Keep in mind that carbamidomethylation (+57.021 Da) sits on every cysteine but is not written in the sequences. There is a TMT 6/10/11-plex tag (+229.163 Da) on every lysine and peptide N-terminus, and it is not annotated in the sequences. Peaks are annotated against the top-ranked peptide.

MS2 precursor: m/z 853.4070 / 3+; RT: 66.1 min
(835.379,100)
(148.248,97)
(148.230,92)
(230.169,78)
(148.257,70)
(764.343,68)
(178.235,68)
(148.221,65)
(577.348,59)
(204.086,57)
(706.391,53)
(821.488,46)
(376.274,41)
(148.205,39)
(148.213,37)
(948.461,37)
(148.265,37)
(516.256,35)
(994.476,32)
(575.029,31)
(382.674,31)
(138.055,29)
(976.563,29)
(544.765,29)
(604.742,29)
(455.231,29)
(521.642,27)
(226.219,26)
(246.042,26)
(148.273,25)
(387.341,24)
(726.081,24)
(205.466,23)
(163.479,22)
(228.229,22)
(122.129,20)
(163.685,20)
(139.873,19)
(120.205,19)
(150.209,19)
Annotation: 230.169 (whole tag), 376.274 (y1), 577.348 (y3), 706.391 (y4), 764.343 (b5), 835.379 (b6), 948.461 (b7), 994.476 (y6)
Matches:
1. SATCDALTGACLNCQENSK | 0.90
Monoisotopic mass: 2557.1977 Da
Mass error: +0.6 ppm
Intensity explained: 29%
Residues the ladder does not order: S1-D5, T8-N13, C14-Q15, N17-S18

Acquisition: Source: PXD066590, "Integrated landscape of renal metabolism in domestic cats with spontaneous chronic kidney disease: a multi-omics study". Sample organism: Felis catus. Recorded for this sample: material: kidney cortex. The sample was digested using trypsin. Instrument = Orbitrap Fusion Lumos.